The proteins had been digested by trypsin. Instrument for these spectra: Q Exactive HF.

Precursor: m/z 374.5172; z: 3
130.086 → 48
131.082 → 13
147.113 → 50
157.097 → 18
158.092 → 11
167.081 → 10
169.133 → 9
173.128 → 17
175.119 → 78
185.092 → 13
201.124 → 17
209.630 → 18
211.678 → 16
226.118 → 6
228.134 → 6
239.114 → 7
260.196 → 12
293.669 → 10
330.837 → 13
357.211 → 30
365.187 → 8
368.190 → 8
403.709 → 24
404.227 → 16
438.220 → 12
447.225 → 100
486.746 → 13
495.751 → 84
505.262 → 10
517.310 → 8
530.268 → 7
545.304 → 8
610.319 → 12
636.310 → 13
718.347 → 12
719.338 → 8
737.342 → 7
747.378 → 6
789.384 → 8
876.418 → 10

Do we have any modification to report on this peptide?
No, none to report.

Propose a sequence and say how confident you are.
MPSASTESRR
Match confidence: 99%
Other contenders: none

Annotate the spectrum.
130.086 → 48 unassigned
131.082 → 13 unassigned
147.113 → 50 unassigned
157.097 → 18 PS-CO internal
158.092 → 11 y1-NH3
167.081 → 10 PS-H2O internal
169.133 → 9 unassigned
173.128 → 17 unassigned
175.119 → 78 y1
185.092 → 13 PS internal
201.124 → 17 unassigned
209.630 → 18 y3++
211.678 → 16 unassigned
226.118 → 6 unassigned
228.134 → 6 unassigned
239.114 → 7 unassigned
260.196 → 12 unassigned
293.669 → 10 unassigned
330.837 → 13 y9+++
357.211 → 30 unassigned
365.187 → 8 unassigned
368.190 → 8 y6++
403.709 → 24 y7++
404.227 → 16 unassigned
438.220 → 12 y8-H2O++
447.225 → 100 y8++
486.746 → 13 y9-H2O++
495.751 → 84 y9++
505.262 → 10 unassigned
517.310 → 8 unassigned
530.268 → 7 y4-NH3
545.304 → 8 unassigned
610.319 → 12 unassigned
636.310 → 13 unassigned
718.347 → 12 y6-NH3
719.338 → 8 unassigned
737.342 → 7 unassigned
747.378 → 6 unassigned
789.384 → 8 y7-NH3
876.418 → 10 y8-NH3